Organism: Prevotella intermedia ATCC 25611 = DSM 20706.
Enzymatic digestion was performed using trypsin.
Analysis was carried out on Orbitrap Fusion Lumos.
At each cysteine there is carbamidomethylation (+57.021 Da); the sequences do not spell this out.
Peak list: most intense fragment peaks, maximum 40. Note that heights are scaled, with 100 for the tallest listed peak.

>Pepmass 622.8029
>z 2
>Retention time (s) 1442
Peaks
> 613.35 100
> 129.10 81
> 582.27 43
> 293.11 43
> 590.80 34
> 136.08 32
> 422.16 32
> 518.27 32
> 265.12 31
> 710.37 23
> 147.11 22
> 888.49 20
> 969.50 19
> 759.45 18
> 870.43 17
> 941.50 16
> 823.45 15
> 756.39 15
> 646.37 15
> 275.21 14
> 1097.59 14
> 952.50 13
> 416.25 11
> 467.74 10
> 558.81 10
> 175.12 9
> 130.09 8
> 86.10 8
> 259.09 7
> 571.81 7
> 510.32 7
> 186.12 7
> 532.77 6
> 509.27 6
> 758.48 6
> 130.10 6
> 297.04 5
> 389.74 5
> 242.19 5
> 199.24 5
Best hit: YEELKP[Oxidation]M[Oxidation]FR (confidence 0.75)
Fragment ions: 175.12 = y1 | 582.27 = y4 | 710.37 = y5 | 823.45 = y6 | 952.50 = y7 | 293.11 = b2 | 422.16 = b3 | 518.27 = y4-CH4SO | 646.37 = y5-CH4SO | 759.45 = y6-CH4SO | 888.49 = y7-CH4SO | 467.74 = y7-H2O++ | 265.12 = a2 | 590.80 = p-CH4SO++ | 86.10 = immonium L/I | 136.08 = immonium Y